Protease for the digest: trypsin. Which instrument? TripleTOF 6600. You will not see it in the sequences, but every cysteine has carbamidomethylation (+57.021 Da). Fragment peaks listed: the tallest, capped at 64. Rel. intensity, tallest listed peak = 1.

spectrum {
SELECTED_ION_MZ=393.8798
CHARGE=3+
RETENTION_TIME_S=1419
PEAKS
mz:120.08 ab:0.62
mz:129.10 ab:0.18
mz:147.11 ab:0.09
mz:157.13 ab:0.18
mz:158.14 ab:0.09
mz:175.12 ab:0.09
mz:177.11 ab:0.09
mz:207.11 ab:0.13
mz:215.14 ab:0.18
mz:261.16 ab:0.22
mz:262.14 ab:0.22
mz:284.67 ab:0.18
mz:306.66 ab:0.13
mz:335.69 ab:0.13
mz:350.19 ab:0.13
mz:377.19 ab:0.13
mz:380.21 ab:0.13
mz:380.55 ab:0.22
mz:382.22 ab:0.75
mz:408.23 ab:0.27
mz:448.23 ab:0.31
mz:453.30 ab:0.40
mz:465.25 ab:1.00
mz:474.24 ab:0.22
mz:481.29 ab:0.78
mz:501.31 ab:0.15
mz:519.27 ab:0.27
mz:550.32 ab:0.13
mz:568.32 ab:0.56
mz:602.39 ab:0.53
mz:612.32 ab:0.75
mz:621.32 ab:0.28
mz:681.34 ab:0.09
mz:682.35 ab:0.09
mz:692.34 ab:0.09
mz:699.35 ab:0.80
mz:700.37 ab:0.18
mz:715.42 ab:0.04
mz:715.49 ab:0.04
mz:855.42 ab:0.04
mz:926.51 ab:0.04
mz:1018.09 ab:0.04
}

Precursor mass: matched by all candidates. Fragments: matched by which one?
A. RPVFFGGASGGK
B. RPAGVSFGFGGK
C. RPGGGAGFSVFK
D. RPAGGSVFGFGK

Final answer: B, RPAGVSFGFGGK.

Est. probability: 0.99
Explained peaks: y1 at 147.11, y3 at 261.16, y4 at 408.23, y5 at 465.25, y6 at 612.32, y6^2+ at 306.66, y7 at 699.35, b4 at 382.22, b5 at 481.29, b6 at 568.32, b6^2+ at 284.67, y1-H2O at 129.10, y5-NH3 at 448.23, y7-H2O at 681.34, b6-H2O at 550.32, a5 at 453.30, Imm-F at 120.08